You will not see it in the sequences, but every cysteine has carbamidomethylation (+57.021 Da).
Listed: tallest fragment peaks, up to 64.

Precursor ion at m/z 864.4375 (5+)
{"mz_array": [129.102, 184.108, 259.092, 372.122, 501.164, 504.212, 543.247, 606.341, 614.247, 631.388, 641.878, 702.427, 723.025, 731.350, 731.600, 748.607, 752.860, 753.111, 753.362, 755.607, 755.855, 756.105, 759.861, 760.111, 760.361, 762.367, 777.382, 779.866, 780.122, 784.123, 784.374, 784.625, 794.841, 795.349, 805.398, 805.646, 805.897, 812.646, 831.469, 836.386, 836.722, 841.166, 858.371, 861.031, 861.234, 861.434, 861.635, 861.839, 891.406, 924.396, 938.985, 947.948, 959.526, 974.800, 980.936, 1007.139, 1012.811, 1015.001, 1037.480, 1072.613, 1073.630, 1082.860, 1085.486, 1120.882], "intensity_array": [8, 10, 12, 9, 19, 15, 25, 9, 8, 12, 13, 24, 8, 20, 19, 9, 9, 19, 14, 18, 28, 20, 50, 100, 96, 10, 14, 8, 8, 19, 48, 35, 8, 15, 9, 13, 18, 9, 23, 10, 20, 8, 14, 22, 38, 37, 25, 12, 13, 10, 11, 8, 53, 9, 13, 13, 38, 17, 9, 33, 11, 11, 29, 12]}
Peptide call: EREIVILRSDTGETWQDHYLHNNDNPLIQEALQRSK (probable, 90%)
Mods: none | Formula: C186H293N57O62 | Calculated monoisotopic mass: 4317.1527 Da | Precursor error: -0.4 ppm | Explained intensity: 30% | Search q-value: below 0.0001 | Source protein: Ankyrin-1-like isoform X1 (LOC113497879, A0A7E5VYS0) | Residues: 1002-1037 | Precursor neutral mass: 4317.151 Da | Order not fixed by the main ion series: E1-D10, T11-D17, H18-L20, H21-D24, P26-L27, L32-K36
Peak identities: 129.102 [y1-H2O], 606.341 [b10^2], 631.388 [y5], 641.878 [y11^2], 702.427 [y6], 831.469 [y7], 861.031 [precursor-NH3^5], 861.234 [precursor-NH3^5 13C], 861.434 [precursor-NH3^5 13C2], 861.635 [precursor-NH3^5 13C3], 938.985 [y16^2], 959.526 [y8], 974.800 [b24^3], 1012.811 [b25^3], 1015.001 [b17^2], 1072.613 [y9], 1082.860 [b27^3]

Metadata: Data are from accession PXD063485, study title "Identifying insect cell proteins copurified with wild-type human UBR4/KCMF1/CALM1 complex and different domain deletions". Organism of origin: Trichoplusia ni. Sample details: strain: High Five cells; material: purified recombinant human UBR4/KCMF1/CALM1 complex with copurified insect proteins; extract: HisTrap affinity and size-exclusion purification. Digestion enzyme: trypsin. The peptide ions were fragmented by HCD; the mass spectrometer was Orbitrap Exploris 480.